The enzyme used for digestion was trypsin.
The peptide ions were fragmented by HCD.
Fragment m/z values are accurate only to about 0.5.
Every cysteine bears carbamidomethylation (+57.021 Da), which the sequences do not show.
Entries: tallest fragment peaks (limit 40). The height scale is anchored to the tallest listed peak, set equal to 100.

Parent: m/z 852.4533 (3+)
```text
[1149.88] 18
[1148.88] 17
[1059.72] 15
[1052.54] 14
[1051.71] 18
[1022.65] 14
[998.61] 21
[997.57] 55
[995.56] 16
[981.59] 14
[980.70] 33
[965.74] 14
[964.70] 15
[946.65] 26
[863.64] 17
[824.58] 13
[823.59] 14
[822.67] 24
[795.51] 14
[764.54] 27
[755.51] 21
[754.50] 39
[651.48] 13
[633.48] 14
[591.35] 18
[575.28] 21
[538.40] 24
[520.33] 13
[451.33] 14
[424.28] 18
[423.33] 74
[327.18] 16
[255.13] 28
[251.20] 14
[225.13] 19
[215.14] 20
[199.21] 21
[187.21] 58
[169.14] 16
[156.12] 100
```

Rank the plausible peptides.
LLSHSLLVTLACHLPNDFTPAVH, probability 99%

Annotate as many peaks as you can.
y1 at 156.12, y2 at 255.13, y4 at 423.33, y9 at 997.57, b4 at 451.33, b5 at 538.40, b6 at 651.48, b7 at 764.54, b8 at 863.64, b9 at 964.70, b11 at 1148.88, b11²⁺ at 575.28, b5-H2O at 520.33, b6-H2O at 633.48, b9-H2O at 946.65, b10-H2O at 1059.72, a2 at 199.21, y4 iso1 at 424.28, y9 iso1 at 998.61

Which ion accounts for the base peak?
The peak at m/z 156.12 belongs to y1, i.e. the last residue (H), charge 1+.